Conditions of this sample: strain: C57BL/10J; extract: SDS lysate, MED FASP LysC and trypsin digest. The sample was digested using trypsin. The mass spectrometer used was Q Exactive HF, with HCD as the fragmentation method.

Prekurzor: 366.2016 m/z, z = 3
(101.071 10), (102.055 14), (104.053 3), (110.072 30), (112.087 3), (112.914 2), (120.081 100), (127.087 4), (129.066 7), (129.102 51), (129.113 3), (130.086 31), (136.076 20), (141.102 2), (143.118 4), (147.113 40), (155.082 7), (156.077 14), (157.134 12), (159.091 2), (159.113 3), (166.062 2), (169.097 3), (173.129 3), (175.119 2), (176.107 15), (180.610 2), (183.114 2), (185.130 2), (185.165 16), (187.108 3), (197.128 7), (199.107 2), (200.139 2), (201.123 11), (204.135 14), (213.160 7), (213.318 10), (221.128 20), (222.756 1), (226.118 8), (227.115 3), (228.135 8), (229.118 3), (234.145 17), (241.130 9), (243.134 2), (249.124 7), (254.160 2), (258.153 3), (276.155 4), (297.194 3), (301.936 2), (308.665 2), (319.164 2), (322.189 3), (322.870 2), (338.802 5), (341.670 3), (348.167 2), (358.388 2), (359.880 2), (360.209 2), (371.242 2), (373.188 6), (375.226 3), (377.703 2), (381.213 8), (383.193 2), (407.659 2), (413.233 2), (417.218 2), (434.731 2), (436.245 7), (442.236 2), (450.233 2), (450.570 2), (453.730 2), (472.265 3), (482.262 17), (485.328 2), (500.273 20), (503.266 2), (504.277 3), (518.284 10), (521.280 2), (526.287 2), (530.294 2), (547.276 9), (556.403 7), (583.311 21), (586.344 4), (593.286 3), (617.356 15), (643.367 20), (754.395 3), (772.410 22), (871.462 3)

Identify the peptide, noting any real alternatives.
PGAVEGPRWK (confident)

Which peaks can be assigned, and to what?
102.055: imm. E, 112.087: imm. R-NH3, 127.087: a2, 129.102: y1-H2O, 129.113: imm. R, 130.086: y1-NH3, 147.113: y1, 155.082: b2, 159.091: imm. W, 226.118: b3, 228.135: int(GAV), 322.189: y5²⁺, 377.703: y6-H2O²⁺, 383.193: int(VEGP), 436.245: y7²⁺, 472.265: y3-NH3, 500.273: y9²⁺, 586.344: y4, 643.367: y5, 754.395: y6-H2O, 772.410: y6

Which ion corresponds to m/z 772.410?
Peak m/z 772.410 -> y6: the last 6 residues (EGPRWK), charge 1+.

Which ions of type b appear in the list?
b2 and b3.

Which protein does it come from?
Calcium/calmodulin-dependent protein kinase type 1 (Camk1, Q91YS8), residues 2 to 11.

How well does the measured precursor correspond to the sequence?
The computed m/z is 366.2015; the error is therefore +0.4 ppm.